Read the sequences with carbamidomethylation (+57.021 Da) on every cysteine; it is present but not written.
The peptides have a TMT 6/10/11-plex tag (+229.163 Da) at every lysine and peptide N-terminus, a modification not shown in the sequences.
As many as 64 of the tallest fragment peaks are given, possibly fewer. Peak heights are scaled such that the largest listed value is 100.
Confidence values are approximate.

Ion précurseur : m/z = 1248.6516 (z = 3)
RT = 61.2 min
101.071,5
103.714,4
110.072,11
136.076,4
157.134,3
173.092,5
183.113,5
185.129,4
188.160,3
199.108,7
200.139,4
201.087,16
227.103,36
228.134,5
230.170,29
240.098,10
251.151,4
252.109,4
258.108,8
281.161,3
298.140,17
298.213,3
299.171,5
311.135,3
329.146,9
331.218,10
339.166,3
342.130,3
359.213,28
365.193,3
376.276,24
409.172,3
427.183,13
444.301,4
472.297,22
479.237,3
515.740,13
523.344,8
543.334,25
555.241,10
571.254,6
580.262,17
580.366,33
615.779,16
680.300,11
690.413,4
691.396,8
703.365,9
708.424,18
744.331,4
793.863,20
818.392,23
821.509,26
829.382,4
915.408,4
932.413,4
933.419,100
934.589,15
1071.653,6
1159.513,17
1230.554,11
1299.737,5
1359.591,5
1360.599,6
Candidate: ELACDDPEAEQVALLAVDYLNNHLLQGFK
Certainty: near certain
Also possible: none
Elemental formula: C161[13C]8H265N39[15N]2O52S
Theoretical neutral mass: 3742.9282 Da
Cleavages seen: 17 of 28
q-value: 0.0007
Protein match: Alpha-2-HS-glycoprotein (Ahsg, P29699)
Precursor neutral mass: 3742.933 Da
Interpreted peaks:
101.07: Imm-Q
110.07: Imm-H
136.08: Imm-Y
157.13: internal LA-CO
173.09: internal EA-CO
185.13: internal LA
199.11: internal PE-CO
200.14: internal QV-CO
201.09: internal EA
227.10: internal PE
228.13: internal QV
230.17: tag ion
240.10: internal EQ-H2O
251.15: internal HL
252.11: internal NH
258.11: internal EQ
298.14: internal PEA
298.21: internal ALL
299.17: internal QVA
311.14: internal AEQ-H2O
329.15: internal AEQ
331.22: a1+
342.13: internal DPE
359.21: b1+
365.19: internal NHL
376.28: y1+
427.18: internal PEAE
444.30: a2+
472.30: b2+
479.24: internal LNNH
523.34: y2+
543.33: b3+
555.24: internal PEAEQ
580.37: y3+
690.41: y4-H2O+
691.40: y4-NH3+
703.37: b4+
708.42: y4+
818.39: b5+
821.51: y5+
915.41: b6-H2O+
933.42: b6+
934.59: y6+
1071.65: y7+
1159.51: b8+
1230.55: b9+
1299.74: y9+
1359.59: b10+
1360.60: b10+ isotope

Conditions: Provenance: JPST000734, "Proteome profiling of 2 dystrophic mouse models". The material is from Mus musculus. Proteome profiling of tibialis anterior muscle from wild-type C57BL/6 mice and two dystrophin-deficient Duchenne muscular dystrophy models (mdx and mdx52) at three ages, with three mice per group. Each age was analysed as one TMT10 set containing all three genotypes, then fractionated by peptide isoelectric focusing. Conditions of this sample: strain: C57BL/6 background; material: tibialis anterior muscle; health: mixed: healthy and Duchenne muscular dystrophy models; time: 80 weeks of age; multiplexed genotypes: wild type, mdx, mdx52 (3 mice each); fraction: IEF fraction 19. The peptides result from digestion with trypsin. The fragmentation method was HCD, and the measurements were made on Q Exactive.